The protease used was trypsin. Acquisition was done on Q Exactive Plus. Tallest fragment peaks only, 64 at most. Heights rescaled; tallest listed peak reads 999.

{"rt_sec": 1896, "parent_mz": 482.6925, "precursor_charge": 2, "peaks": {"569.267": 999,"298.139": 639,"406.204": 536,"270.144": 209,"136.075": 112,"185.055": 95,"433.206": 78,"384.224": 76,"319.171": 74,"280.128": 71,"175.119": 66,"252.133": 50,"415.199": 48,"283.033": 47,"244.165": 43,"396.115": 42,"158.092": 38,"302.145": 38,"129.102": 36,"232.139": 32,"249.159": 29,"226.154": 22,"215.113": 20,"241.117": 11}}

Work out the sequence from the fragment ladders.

The precursor at m/z 482.6925 with charge 2+ has a neutral mass of 963.370 Da.

Start at 19.018 (water plus a proton) and follow the y series from the C-terminus:
y1 175.119: +156.101 = R
y2 232.139: +57.020 = G
y3 319.171: +87.032 = S
y4 406.204: +87.033 = S
y5 569.267: +163.063 = Y
Step from the last y ion to MH+: 395.11 = an unassigned stretch

b series, read from the N-terminus, starting from a proton (1.007):
b? 283.033: +282.026 = an unassigned stretch
b? 396.115: +113.082 = L/I

Combined: [282.026]LYSSGR. These steps give only the mass of each gap. L stands for leucine or isoleucine, which have the same mass.

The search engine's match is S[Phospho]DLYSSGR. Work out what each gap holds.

S[Phospho]D accounts for the 282.026 gap (calc. 282.025).
Peptide mass: 963.370 Da (calculated).

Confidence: 99%
Fragment assignments: y5 = 569.267; b3-H3PO4 = 298.139; y4 = 406.204; imm(Y) = 136.075; b2-H3PO4 = 185.055; y3 = 319.171; y1 = 175.119; b2 = 283.033; b3 = 396.115; y1-NH3 = 158.092; y3-NH3 = 302.145; y2 = 232.139; y2-NH3 = 215.113